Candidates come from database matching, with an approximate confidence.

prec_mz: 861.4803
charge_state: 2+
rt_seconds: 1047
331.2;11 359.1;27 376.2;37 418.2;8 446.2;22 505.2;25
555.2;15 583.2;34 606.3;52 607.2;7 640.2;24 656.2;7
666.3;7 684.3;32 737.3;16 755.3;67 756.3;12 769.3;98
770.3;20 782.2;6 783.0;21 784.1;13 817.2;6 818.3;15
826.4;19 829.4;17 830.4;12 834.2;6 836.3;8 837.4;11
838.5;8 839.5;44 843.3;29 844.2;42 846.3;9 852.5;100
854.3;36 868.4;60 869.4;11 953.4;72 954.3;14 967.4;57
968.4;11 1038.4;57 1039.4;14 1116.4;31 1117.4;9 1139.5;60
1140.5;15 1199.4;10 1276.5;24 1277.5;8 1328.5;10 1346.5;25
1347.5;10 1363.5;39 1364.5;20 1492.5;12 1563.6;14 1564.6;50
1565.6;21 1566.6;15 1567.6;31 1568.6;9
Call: (tmt)-ESHTAVVYTEK(tmt)
Assignment confidence: 99%
Alternative assignments: none found
PTMs: a TMT 6/10/11-plex tag on the N-terminus and a TMT 6/10/11-plex tag on K11
Error: +3.4 ppm
Explained intensity: 74%
Backbone bonds with an ion: 10 of 10
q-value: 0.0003
Organism: Homo sapiens
Order not fixed by the main ion series: none
What each peak is: 331.2 a1 | 359.1 b1 or y1-NH3 | 376.2 y1 | 418.2 a2 | 446.2 b2 | 505.2 y2 | 555.2 a3 | 583.2 b3 | 606.3 y3 | 607.2 y3 M+1 | 656.2 a4 | 666.3 b4-H2O | 684.3 b4 | 737.3 b5-H2O | 755.3 b5 | 756.3 b5 M+1 | 769.3 y4 | 770.3 y4 M+1 | 826.4 a6 | 836.3 b6-H2O | 852.5 precursor-H2O++ | 854.3 b6 | 868.4 y5 | 869.4 y5 M+1 | 953.4 b7 | 954.3 b7 M+1 | 967.4 y6 | 968.4 y6 M+1 | 1038.4 y7 | 1039.4 y7 M+1 | 1116.4 b8 | 1117.4 b8 M+1 | 1139.5 y8 | 1140.5 y8 M+1 | 1199.4 b9-H2O | 1276.5 y9 | 1277.5 y9 M+1 | 1328.5 b10-H2O | 1346.5 b10 | 1347.5 b10 M+1 | 1363.5 y10 | 1364.5 y10 M+1

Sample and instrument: Derived from Homo sapiens. Proteomes of 54 non-small cell lung cancer cell lines, classed by measured migration speed, were profiled to find genes whose expression differs between fast- and slow-migrating cells. Cell lines were multiplexed with TMT10plex together with a pooled reference, and each plex was fractionated before LC-MS. Digestion: trypsin. Instrument used: Orbitrap Fusion Lumos. Fragmentation used: CID. Fragment masses are of low resolution, good to about 0.5 m/z.